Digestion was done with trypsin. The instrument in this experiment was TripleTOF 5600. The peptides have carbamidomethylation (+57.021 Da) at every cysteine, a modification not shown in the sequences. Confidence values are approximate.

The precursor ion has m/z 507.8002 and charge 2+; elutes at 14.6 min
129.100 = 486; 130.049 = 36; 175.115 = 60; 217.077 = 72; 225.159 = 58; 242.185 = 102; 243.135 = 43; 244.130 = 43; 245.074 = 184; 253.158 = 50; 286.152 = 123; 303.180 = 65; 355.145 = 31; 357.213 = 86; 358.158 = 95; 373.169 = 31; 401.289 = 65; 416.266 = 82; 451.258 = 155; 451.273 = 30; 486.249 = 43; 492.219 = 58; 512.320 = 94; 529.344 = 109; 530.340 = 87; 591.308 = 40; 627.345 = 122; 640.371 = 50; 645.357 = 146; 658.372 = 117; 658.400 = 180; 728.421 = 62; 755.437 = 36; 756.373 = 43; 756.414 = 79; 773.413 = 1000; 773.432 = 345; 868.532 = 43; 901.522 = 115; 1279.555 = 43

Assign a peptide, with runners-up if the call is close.
LKDELLRQ 99%

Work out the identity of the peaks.
130.05,y1-NH3
225.16,b2-NH3
242.19,b2
243.14,int EL
244.13,int KD
245.07,int DE
286.15,y2-NH3
303.18,y2
357.21,b3
358.16,int DEL
373.17,int KDE
416.27,y3
451.26,y7²⁺
486.25,b4
512.32,y4-NH3
529.34,y4
640.37,y5-H2O
658.40,y5
773.41,y6
868.53,b7
901.52,y7